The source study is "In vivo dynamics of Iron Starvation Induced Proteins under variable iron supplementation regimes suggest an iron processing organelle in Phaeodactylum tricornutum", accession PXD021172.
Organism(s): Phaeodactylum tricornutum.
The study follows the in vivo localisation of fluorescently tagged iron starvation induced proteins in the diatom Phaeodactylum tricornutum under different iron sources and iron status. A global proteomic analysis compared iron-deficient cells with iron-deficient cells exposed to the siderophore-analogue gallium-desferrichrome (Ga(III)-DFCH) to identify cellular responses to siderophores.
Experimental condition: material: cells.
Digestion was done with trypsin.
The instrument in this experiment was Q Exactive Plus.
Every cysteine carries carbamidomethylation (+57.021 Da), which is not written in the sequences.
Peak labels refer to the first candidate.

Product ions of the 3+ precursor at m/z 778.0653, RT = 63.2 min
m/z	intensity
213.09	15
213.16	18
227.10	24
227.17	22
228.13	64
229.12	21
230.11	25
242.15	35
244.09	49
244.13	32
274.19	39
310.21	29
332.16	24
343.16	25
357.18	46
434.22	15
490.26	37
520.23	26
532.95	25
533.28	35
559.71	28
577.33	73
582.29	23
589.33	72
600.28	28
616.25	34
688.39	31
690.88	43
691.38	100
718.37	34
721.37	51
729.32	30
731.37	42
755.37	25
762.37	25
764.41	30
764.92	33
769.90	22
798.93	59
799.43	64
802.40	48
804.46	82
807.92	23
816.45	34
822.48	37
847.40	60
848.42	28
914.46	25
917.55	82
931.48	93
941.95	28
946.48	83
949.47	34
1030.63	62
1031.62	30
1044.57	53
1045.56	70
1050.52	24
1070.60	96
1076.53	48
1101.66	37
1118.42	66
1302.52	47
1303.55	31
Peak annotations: 577.33 = y5, 691.38 = y6, 804.46 = y7, 917.55 = y8, 1030.63 = y9, 1101.66 = y10, 600.28 = b5, 729.32 = b6, 1118.42 = b9, 559.71 = b9^2, 616.25 = b10^2, 1302.52 = b11, 1076.53 = y19-NH3^2, 332.16 = int(PAY)
Best candidate: YDHAIEDCNLAIILNPAYVK
How sure: very likely
Modifications: only the fixed ones; Error: +7.3 ppm; Matched intensity: 28%; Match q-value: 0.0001; Source protein: Uncharacterized protein (PTTT1_LOCUS52319, A0A8J9SIG6); Precursor neutral mass: 2331.174 Da